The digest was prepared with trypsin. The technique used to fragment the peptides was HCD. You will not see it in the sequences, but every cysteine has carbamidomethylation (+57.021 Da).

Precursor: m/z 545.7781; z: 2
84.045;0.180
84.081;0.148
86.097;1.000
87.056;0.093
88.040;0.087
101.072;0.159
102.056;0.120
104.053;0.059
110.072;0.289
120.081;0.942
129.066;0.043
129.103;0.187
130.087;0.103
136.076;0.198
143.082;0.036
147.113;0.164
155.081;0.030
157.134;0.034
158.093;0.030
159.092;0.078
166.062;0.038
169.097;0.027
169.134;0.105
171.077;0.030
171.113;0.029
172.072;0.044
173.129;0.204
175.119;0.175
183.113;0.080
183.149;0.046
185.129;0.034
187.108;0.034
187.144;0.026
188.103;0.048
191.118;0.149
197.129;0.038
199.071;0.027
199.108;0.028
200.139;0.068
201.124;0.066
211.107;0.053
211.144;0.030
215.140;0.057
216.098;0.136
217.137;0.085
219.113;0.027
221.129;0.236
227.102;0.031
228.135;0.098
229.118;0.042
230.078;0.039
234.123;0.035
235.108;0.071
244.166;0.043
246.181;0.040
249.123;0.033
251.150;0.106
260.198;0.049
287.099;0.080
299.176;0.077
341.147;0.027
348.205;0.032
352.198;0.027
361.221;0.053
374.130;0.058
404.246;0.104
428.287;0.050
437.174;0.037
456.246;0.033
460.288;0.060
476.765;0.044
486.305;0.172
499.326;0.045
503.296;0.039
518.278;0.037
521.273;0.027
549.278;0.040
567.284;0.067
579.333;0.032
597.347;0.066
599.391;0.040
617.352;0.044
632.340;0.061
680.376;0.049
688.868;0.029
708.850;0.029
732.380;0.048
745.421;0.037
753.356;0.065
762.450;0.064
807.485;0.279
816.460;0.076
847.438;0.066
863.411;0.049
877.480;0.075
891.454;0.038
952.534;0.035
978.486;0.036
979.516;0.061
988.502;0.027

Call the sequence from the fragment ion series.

With a charge of 2+, the precursor at m/z 545.7781 amounts to 1089.542 Da as a neutral molecule.

y-ion series, C-terminus onward, starting at 19.018 (water plus a proton):
y1 147.113: +128.095 = K
y2 260.198: +113.085 = L/I
y4 518.278: +258.080 = possibly E + E
y5 617.352: +99.074 = V
y6 732.380: +115.028 = D
y7 863.411: +131.031 = M
Mass difference, last y ion to MH+: 227.14 = maybe A + R, or L/I + N, or Q + V; order not shown

Together the steps give {227.14}MDV{258.080}LK, with each open stretch written as its mass. Leu and Ile weigh the same, so both are written L.

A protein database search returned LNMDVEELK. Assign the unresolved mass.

- LN: calculated 227.127, observed 227.14
- EE: calculated 258.085, observed 258.080
Whole peptide: calculated 1089.538 Da, measured 1089.542.

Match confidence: near certain, 99%
Marked peaks: immonium E-H2O (84.045), immonium K-NH3 (84.081), immonium L/I (86.097), immonium N (87.056), immonium D (88.040), immonium E (102.056), immonium M (104.053), y1-H2O (129.103), y1-NH3 (130.087), y1 (147.113), a2 (200.139), b2-NH3 (211.107), b2 (228.135), y2 (260.198), y4 (518.278), y5 (617.352), y6 (732.380), y7 (863.411)